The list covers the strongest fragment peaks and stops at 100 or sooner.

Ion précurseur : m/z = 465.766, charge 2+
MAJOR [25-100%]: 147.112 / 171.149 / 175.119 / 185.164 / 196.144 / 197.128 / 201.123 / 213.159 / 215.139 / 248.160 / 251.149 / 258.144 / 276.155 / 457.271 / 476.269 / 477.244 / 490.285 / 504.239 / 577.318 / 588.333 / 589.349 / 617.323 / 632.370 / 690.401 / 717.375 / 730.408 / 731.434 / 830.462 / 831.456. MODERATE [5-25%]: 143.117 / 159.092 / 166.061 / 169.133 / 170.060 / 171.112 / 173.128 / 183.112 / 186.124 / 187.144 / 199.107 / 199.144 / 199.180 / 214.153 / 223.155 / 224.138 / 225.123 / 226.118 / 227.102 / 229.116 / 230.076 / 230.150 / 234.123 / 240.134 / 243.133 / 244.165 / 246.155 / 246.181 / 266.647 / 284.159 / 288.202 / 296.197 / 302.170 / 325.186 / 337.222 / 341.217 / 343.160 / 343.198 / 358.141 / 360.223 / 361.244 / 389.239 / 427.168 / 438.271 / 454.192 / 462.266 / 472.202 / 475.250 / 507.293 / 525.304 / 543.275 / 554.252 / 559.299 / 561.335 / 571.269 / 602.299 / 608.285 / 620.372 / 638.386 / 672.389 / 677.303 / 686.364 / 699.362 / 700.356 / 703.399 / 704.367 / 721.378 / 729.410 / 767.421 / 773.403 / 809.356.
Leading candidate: VTLLEEAR
P(correct): 0.90
Modifications: none
Elemental formula: C40H71N11O14
Calculated mass: 929.5182 Da
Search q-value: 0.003
Order not fixed by the main ion series: none
Matched peaks: y1 175.119, y2 246.155, y4 504.239, y5 617.323, y6 730.408, y7 831.456, b2 201.123, b2-H2O 183.112, b3-H2O 296.197, a2 173.128

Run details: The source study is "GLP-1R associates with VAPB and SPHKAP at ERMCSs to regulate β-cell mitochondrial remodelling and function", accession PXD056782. Derived from Rattus norvegicus. Digestion of the proteins employed trypsin. Run on Q Exactive, fragmented with HCD.